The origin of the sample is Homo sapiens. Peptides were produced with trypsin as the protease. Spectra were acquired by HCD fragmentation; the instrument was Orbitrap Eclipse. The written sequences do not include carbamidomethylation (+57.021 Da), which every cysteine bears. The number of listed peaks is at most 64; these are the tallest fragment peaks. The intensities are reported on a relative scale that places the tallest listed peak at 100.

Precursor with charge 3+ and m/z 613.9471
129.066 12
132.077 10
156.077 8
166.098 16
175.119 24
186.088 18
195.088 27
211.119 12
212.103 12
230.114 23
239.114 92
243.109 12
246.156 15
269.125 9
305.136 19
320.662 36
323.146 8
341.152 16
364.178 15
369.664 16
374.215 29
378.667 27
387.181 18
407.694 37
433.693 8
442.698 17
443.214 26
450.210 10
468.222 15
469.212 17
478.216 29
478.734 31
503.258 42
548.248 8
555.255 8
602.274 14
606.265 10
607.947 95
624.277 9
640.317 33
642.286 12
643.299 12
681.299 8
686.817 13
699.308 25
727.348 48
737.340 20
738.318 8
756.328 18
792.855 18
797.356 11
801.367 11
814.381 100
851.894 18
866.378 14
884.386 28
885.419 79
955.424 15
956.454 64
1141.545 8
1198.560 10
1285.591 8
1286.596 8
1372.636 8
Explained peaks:
175.119,y(1) +R
246.156,y(2) +A
374.215,y(3) +Q
503.258,y(4) +E
640.317,y(5) +H
320.662,y(5)²⁺
727.348,y(6) +S
364.178,y(6)²⁺
814.381,y(7) +S
407.694,y(7)²⁺
885.419,y(8) +A
443.214,y(8)²⁺
956.454,y(9) +A
478.734,y(9)²⁺
1141.545,y(11) +GQ
1198.560,y(12) +G
1285.591,y(13) +S
643.299,y(13)²⁺
686.817,y(14)²⁺ +S
737.340,y(15)²⁺ +T
801.367,y(16)²⁺ +Q
851.894,y(17)²⁺ +T
239.114,b(2) +HT
468.222,b(4) +QT
555.255,b(5) +S
642.286,b(6) +S
699.308,b(7) +G
756.328,b(8) +G
378.667,b(8)²⁺
884.386,b(9) +Q
442.698,b(9)²⁺
955.424,b(10) +A
478.216,b(10)²⁺
797.356,y(7)-NH3
792.855,y(16)-NH3²⁺
450.210,b(4)-H2O
269.125,b(5)-H2O²⁺
624.277,b(6)-H2O
681.299,b(7)-H2O
341.152,b(7)-H2O²⁺
738.318,b(8)-H2O
369.664,b(8)-H2O²⁺
866.378,b(9)-H2O
433.693,b(9)-H2O²⁺
469.212,b(10)-H2O²⁺
548.248,b(12)-H2O²⁺
211.119,a(2)
607.947,precursor-H2O³⁺
186.088,GQ internal
212.103,TQ-H2O internal
230.114,TQ internal
243.109,GGQ internal
1286.596,y(13) M+1
Proposed sequence: HTQTSSGGQAASSHEQAR
Assignment confidence: very likely
Lower-ranked matches: nothing close
Mods: none; Formula: C71H114N28O30; Mass error: -3.3 ppm; Backbone bonds with an ion: 17 of 17; Protein match: Filaggrin (FLG, P20930); Neutral mass: 1838.819 Da